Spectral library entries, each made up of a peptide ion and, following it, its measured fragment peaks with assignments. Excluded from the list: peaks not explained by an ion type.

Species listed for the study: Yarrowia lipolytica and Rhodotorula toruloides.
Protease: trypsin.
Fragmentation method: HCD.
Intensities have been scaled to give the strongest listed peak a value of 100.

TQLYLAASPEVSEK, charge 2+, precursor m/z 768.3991
129.102;10 [y1-H2O] 136.075;11 [immonium Y] 230.112;100 [b2] 343.196;46 [b3] 390.235;16 [internal LYL]
688.353;36 [y6] 775.377;37 [y7] 846.415;50 [y8] 917.453;86 [y9] 1030.539;49 [y10]
1193.605;71 [y11] 1306.696;40 [y12]
Confidence in the match: 0.99

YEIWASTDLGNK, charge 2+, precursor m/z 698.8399
129.102;5 [y1-H2O] 136.075;24 [immonium Y] 147.112;3 [y1] 159.091;7 [immonium W] 261.155;4 [y2]
265.118;40 [a2] 272.175;7 [internal IW-CO] 293.113;100 [b2] 300.170;10 [internal IW] 318.177;8 [y3]
371.206;2 [internal IWA] 406.197;20 [b3] 429.211;2 [internal EIW] 431.261;10 [y4] 496.246;4 [y9++]
546.285;5 [y5] 552.789;3 [y10++] 564.280;3 [a4] 592.274;7 [b4] 647.335;8 [y6]
663.312;5 [b5] 734.367;39 [y7] 787.391;4 [y8-H2O] 805.404;69 [y8] 973.469;4 [y9-H2O]
991.482;83 [y9] 1086.553;2 [y10-H2O] 1104.565;36 [y10] 1233.611;3 [y11]
Confidence in the match: 0.99